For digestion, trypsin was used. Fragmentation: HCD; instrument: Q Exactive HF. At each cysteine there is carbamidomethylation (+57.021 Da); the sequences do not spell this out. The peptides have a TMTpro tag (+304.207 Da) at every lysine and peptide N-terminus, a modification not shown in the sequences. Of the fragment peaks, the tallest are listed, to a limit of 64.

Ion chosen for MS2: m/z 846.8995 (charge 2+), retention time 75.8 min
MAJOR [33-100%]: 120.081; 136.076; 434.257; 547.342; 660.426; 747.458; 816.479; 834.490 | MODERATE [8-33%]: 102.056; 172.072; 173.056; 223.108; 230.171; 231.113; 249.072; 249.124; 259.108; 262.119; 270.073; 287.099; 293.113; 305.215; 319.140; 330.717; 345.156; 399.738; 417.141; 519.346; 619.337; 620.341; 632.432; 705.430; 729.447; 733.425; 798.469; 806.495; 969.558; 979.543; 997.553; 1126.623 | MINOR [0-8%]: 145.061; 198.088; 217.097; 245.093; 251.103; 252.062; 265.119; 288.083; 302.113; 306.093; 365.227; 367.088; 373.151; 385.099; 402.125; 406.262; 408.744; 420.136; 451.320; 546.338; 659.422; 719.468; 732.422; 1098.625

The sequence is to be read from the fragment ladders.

The precursor's neutral mass is 1691.784 Da, given m/z 846.8995 and charge 2+.

y ions: C-terminus first, starting mass water plus a proton (19.018):
y2 249.072: +230.054 = maybe D + D
y3 306.093: +57.021 = G
y4 420.136: +114.043 = N
How far from the last y ion to MH+? 1272.66 = a gap of unknown composition

b ions: N-terminus first, starting mass one proton (1.007):
b1 434.257: +433.250 = E with the terminal +304.21
b2 547.342: +113.085 = L/I
b3 660.426: +113.084 = L/I
b4 747.458: +87.032 = S
b5 834.490: +87.032 = S
b6 997.553: +163.063 = Y

From b 997.553, y 420.136 and the neutral mass: 276.11 = maybe E + F; order not shown

That gives ELLSSY<gap 276.11>NG<gap 230.054>; these steps do not settle the rest. Any L could be I.

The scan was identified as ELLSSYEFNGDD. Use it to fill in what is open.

The gap of 276.11 is EF, calculated 276.111.
The gap of 230.054 is DD, calculated 230.054.
Whole peptide: calculated 1691.785 Da, measured 1691.784.

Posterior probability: 0.99
Fragment assignments: 102.056 = imm E; 120.081 = imm F; 136.076 = imm Y; 145.061 = int. GD-CO; 172.072 = int. NG; 173.056 = int. GD; 223.108 = int. SY-CO; 249.072 = y2; 251.103 = int. SY; 262.119 = int. FN; 265.119 = int. YE-CO; 287.099 = int. NGD; 288.083 = y3-H2O; 293.113 = int. YE; 305.215 = cleaved tag; 306.093 = y3; 319.140 = int. FNG; 402.125 = y4-H2O; 406.262 = a1; 420.136 = y4; 434.257 = b1; 519.346 = a2; 547.342 = b2; 632.432 = a3; 660.426 = b3; 719.468 = a4; 729.447 = b4-H2O; 747.458 = b4; 806.495 = a5; 816.479 = b5-H2O; 834.490 = b5; 969.558 = a6; 979.543 = b6-H2O; 997.553 = b6